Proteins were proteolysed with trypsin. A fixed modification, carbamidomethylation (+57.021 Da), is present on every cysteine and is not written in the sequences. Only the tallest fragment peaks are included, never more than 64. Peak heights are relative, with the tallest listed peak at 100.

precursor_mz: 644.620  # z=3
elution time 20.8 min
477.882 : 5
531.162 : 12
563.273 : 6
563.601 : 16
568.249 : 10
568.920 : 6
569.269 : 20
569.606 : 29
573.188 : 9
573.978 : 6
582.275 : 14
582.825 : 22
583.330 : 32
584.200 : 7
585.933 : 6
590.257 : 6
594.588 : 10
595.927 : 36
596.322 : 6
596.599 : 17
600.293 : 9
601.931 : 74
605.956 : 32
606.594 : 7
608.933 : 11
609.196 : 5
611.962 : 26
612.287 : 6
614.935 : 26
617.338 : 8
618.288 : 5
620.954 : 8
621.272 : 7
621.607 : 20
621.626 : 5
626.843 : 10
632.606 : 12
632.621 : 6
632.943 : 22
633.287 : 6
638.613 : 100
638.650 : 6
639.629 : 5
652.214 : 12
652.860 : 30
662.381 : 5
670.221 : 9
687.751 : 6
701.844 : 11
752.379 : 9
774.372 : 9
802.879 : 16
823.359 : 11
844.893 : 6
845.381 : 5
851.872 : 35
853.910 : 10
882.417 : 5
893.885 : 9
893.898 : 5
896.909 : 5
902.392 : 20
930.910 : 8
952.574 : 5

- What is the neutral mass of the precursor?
  With 1.00728 as the proton mass, (m/z − 1.00728) × 3 = 1930.838 Da.

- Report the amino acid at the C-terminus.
  It is lysine (K).

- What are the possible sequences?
  AGTGY[+79.9663]AS[+79.9663]PDRTHVLAAGK (99%)

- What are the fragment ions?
  - y(15)+++, 568.25
- y(11)++, 582.83
- y(11)++ isotope, 583.33
- y(16)+++, 601.93
- p-H3PO4+++, 611.96
- y(12)-H3PO4++, 617.34
- p-H2O+++, 638.61
- y(13)-H3PO4++, 652.86
- b(7)-H3PO4, 670.22
- b(12)++, 687.75
- y(13)++, 701.84
- y(14)-H3PO4++, 774.37
- y(15)-H3PO4++, 802.88
- y(14)++, 823.36
- y(15)++, 851.87
- y(16)-NH3++, 893.89
- y(16)++, 902.39
- y(17)++, 930.91
- y(9), 952.57